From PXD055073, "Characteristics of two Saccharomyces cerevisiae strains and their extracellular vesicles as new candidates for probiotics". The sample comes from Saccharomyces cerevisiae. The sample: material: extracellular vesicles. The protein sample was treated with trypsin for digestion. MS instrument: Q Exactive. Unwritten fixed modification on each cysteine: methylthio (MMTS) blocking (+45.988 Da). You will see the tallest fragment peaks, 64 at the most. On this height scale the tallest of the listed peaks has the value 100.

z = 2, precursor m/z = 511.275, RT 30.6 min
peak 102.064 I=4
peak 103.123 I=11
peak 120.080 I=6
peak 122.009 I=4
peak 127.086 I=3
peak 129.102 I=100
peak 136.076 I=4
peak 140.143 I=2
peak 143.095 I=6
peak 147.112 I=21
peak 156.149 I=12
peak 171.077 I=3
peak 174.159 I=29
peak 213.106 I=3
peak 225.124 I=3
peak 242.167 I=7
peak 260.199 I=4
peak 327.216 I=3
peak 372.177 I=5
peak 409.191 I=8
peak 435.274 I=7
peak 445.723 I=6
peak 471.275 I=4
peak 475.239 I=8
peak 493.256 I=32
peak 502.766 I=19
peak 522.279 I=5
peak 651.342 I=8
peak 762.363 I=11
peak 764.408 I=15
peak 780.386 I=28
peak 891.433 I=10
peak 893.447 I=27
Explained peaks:
147.11,y1
260.20,y2
409.19,y3
522.28,y4
764.41,y6
893.45,y7
762.36,b6
129.10,y1-H2O
502.77,prec-NH3^2+
372.18,internal EEL
Best hit: KEELICLK - tentative; or KEELLCLK - tentative
Neutral mass: 1020.535 Da